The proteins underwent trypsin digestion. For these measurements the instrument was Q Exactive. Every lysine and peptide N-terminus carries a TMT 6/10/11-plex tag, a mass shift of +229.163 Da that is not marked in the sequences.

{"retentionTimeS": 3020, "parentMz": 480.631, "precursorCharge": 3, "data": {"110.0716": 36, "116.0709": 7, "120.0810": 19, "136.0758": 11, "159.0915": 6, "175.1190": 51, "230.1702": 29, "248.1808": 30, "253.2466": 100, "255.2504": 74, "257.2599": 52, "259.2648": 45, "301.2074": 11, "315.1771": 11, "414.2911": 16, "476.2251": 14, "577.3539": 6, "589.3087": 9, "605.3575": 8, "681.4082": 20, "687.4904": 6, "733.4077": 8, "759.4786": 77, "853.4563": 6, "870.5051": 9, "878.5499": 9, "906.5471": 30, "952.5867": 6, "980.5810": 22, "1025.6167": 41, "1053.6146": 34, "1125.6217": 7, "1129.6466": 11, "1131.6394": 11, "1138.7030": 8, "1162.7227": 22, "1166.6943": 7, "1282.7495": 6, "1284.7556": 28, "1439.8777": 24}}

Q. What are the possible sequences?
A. KGDFFLVR
Probability: 99%

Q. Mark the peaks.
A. {"120.0810": "Imm-F", "175.1190": "y1", "230.1702": "intact tag", "681.4082": "y5", "759.4786": "b3", "853.4563": "y7", "878.5499": "a4", "906.5471": "b4", "1025.6167": "a5", "1053.6146": "b5", "1138.7030": "a6", "1166.6943": "b6", "1439.8777": "parent"}

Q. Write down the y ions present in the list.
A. y1, y5 and y7.